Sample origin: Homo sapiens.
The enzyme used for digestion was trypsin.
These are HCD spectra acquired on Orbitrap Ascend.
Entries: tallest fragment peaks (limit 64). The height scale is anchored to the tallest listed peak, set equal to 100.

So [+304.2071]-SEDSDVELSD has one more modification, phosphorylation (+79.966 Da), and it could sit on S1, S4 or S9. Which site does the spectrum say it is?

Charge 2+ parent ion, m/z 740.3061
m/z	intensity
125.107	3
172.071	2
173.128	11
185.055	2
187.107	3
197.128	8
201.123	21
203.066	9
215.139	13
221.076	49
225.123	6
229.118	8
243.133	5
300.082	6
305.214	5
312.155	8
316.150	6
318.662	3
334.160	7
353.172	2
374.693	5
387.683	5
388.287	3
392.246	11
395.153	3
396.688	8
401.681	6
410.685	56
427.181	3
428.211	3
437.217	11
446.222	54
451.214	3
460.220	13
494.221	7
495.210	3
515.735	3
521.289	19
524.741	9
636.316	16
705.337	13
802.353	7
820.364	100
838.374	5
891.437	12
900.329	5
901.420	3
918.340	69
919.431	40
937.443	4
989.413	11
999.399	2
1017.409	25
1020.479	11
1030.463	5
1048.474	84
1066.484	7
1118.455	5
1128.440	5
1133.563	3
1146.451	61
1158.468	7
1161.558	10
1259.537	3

The modified site is S4, giving [+304.2071]-SEDS[+79.9663]DVELSD. b1 at 392.246, b2 at 521.289 and b3 at 636.316 will fit S4 but will not fit S1. The modification must be on S4, not on S9, to fit y2 at 221.076, b5 at 918.340 and b7 at 1146.451.

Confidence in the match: firm, 99%
Fragment assignments:
- b5-H3PO4, 820.364
- b7-H3PO4, 1048.474
- b5, 918.340
- b7, 1146.451
- y2, 221.076
- b6-H3PO4, 919.431
- b6, 1017.409
- internal LS, 201.123
- b2, 521.289
- b3, 636.316
- internal EL-CO, 215.139
- b4-H3PO4, 705.337
- b1, 392.246
- a6, 989.413
- internal LS-CO, 173.128
- b8-H3PO4, 1161.558
- y2-H2O, 203.066
- internal VE, 229.118
- y3, 334.160
- internal EL-H2O, 225.123
- y3-H2O, 316.150
- a7, 1118.455
- tag ion, 305.214
- internal EL, 243.133
- b7-H2O, 1128.440
- b5-H2O, 900.329
- b8, 1259.537
- b6-H2O, 999.399